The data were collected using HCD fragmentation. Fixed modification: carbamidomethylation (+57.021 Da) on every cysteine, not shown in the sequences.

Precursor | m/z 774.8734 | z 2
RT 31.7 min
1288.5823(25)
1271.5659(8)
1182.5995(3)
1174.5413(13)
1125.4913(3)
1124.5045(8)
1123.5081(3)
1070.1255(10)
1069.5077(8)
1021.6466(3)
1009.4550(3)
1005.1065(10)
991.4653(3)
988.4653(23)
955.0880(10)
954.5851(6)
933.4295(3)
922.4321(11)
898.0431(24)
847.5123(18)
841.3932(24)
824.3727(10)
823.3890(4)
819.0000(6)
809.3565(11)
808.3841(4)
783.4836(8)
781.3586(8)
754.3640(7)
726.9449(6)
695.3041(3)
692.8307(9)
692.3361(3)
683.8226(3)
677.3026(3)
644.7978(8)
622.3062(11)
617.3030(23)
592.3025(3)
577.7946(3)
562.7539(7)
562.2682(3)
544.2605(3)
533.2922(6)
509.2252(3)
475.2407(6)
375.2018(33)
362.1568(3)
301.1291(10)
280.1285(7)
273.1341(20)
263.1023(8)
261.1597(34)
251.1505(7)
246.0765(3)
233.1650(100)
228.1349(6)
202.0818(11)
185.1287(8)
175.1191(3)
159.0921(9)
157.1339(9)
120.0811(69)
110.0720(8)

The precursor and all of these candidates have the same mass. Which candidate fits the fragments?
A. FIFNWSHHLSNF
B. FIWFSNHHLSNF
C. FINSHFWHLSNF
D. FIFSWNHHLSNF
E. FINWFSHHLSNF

E. Compare the matched b and y ions: 10 for A, 9 for B, 11 for C, 9 for D and 13 for E.

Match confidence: 0.99
Fragment assignments:
* 110.0720 = immonium H
* 120.0811 = immonium F
* 159.0921 = immonium W
* 202.0818 = int SN
* 228.1349 = int IN
* 233.1650 = a2
* 251.1505 = int HL
* 261.1597 = b2
* 263.1023 = y2-NH3
* 273.1341 = int NW-CO
* 280.1285 = y2
* 301.1291 = int NW
* 362.1568 = int SHH
* 375.2018 = b3
* 475.2407 = int SHHL
* 509.2252 = int FSHH
* 544.2605 = b4-NH3
* 617.3030 = y5
* 644.7978 = y10 2+
* 683.8226 = b11-NH3 2+
* 692.3361 = b11 2+
* 692.8307 = y11-NH3 2+
* 754.3640 = y6
* 823.3890 = y7-H2O
* 824.3727 = y7-NH3
* 841.3932 = y7
* 988.4653 = y8
* 1069.5077 = b8
* 1174.5413 = y9
* 1182.5995 = b9
* 1271.5659 = y10-NH3
* 1288.5823 = y10